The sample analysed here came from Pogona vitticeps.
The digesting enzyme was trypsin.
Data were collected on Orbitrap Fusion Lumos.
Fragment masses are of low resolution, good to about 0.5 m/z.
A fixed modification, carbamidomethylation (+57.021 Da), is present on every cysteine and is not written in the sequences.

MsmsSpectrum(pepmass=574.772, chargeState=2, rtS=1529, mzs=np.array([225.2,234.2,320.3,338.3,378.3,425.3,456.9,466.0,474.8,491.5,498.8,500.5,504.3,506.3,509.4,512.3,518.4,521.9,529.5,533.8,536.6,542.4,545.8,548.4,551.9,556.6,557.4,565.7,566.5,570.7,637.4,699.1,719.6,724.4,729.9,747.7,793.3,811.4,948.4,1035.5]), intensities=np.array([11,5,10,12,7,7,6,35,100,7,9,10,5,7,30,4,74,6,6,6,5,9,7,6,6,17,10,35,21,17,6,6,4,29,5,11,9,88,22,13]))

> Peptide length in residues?
11 amino acid residues.

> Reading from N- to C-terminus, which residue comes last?
K, that is, lysine.

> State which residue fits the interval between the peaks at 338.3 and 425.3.
The separation is 87.0, consistent with serine (S) at residue mass 87.0.

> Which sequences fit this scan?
{"ISHSSMQGSSK": 0.99}

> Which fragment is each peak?
234.2: y2, 378.3: y4, 506.3: y5, 637.4: y6, 724.4: y7, 811.4: y8, 948.4: y9, 474.8: y9^2+, 1035.5: y10, 518.4: y10^2+, 338.3: b3, 425.3: b4, 512.3: b5, 793.3: y8-H2O, 466.0: y9-H2O^2+, 509.4: y10-H2O^2+, 320.3: b3-H2O, 565.7: parent-H2O^2+